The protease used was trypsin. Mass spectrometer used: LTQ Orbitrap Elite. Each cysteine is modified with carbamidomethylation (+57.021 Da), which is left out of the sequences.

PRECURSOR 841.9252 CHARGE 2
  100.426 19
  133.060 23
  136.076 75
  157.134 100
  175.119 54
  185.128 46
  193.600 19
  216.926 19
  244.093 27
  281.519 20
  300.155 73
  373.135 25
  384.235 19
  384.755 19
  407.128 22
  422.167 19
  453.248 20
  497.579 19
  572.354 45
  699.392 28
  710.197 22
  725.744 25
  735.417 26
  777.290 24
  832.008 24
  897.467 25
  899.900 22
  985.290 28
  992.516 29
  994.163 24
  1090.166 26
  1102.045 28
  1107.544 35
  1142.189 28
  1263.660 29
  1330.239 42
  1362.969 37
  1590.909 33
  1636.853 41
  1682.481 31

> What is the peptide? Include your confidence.
1) AIDLYDQEYVINAR (prob. 0.99)

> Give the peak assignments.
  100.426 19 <unknown>
  133.060 23 <unknown>
  136.076 75 <immonium Y>
  157.134 100 <a2>
  175.119 54 <y1>
  185.128 46 <b2>
  193.600 19 <unknown>
  216.926 19 <unknown>
  244.093 27 <unknown>
  281.519 20 <unknown>
  300.155 73 <b3>
  373.135 25 <int DQE>
  384.235 19 <unknown>
  384.755 19 <unknown>
  407.128 22 <unknown>
  422.167 19 <unknown>
  453.248 20 <unknown>
  497.579 19 <unknown>
  572.354 45 <y5>
  699.392 28 <unknown>
  710.197 22 <unknown>
  725.744 25 <unknown>
  735.417 26 <y6>
  777.290 24 <unknown>
  832.008 24 <unknown>
  897.467 25 <unknown>
  899.900 22 <unknown>
  985.290 28 <unknown>
  992.516 29 <y8>
  994.163 24 <unknown>
  1090.166 26 <unknown>
  1102.045 28 <unknown>
  1107.544 35 <y9>
  1142.189 28 <unknown>
  1263.660 29 <unknown>
  1330.239 42 <unknown>
  1362.969 37 <unknown>
  1590.909 33 <unknown>
  1636.853 41 <unknown>
  1682.481 31 <unknown>